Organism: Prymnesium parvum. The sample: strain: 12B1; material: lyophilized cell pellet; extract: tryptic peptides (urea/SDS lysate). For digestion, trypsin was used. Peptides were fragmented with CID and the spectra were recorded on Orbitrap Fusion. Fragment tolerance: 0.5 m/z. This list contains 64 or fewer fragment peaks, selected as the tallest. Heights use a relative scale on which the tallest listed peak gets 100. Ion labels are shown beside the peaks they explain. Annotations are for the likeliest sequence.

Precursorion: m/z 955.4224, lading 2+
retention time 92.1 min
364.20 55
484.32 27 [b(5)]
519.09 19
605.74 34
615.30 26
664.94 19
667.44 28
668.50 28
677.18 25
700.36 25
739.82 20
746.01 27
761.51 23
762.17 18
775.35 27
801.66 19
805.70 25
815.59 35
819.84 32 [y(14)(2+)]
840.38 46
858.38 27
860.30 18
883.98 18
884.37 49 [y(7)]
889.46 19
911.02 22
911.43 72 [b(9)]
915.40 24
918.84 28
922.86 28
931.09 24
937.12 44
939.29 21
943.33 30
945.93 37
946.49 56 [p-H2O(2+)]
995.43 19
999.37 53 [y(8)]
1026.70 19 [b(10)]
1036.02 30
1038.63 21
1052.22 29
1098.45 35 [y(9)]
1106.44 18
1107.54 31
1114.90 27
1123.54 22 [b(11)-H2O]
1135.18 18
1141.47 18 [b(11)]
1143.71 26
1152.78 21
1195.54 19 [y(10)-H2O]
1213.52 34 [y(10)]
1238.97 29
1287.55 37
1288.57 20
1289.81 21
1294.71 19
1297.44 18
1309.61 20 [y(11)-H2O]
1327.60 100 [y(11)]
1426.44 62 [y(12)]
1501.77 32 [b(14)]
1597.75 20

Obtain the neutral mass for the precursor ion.
In daltons, 1908.830, from (m/z − 1.00728) × 2.

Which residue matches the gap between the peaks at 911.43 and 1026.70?
Here the gap is 115.27, a match for aspartate (D) with its residue mass of 115.03.

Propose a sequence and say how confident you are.
- GVDVIVNDVDDC[+57.0215]AEFDK (confident, 99%)